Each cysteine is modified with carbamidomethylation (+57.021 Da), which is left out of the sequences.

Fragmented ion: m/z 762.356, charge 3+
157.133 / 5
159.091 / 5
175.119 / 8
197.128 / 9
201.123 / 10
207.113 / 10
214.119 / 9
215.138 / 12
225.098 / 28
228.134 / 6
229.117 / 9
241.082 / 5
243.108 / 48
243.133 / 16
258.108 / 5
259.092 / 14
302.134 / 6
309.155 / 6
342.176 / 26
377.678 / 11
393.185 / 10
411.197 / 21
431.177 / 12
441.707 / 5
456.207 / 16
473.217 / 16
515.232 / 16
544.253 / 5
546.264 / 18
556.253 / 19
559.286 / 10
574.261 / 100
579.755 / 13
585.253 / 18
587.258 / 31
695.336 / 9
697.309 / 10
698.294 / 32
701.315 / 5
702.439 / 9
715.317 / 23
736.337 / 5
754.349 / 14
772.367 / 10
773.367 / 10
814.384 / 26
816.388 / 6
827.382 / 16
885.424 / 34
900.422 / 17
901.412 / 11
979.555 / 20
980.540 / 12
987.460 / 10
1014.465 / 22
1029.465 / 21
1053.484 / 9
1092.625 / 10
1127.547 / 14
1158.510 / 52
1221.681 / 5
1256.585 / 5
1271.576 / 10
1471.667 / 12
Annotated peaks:
243.108 → y2 +SH
342.176 → y3 +V
473.217 → y4 +M
587.258 → y5 +N
715.317 → y6 +Q
814.384 → y7 +V
885.424 → y8 +A
1014.465 → y9 +E
1127.547 → y10 +L
1256.585 → y11 +E
987.460 → y17^2+
225.098 → b2 +HS
411.197 → b4 +SV
574.261 → b5 +Y
772.367 → b7 +PT
900.422 → b8 +Q
1029.465 → b9 +E
515.232 → b9^2+
1158.510 → b10 +E
579.755 → b10^2+
1271.576 → b11 +L
1471.667 → b13 +EA
736.337 → b13^2+
697.309 → y6-H2O
698.294 → y6-NH3
393.185 → b4-H2O
556.253 → b5-H2O
754.349 → b7-H2O
377.678 → b7-H2O^2+
441.707 → b8-H2O^2+
546.264 → a5
215.138 → EL-CO internal
228.134 → VQ internal
241.082 → EE-H2O internal
243.133 → EL internal
258.108 → QE internal
259.092 → EE internal
456.207 → PTQE internal
585.253 → PTQEE internal
Top hit: HSSVYPTQEELEAVQNMVSH [near certain, 99%]
PTMs: none; Molecular formula: C97H149N27O35S; Matched intensity: 77%; Bonds covered: 16 of 19; From protein: Interleukin enhancer-binding factor 3 (ILF3, Q12906); Residues: 18-37; Protein's organism: Homo sapiens; Observed mass: 2284.046 Da
Probable second peptide in the scan: SDVEINYSLIEIK [z=2] - b3 302.134, b4 431.177, y6 702.439, y9 1092.625

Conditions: Sample organism: Homo sapiens. Experimental condition: strain: K562; treatment: none (nuclear proteome); extract: nuclear extract, FASP digest; method: label-free, SAX fractionation; fraction: SAX pH 3. MS2 fragmentation method: HCD.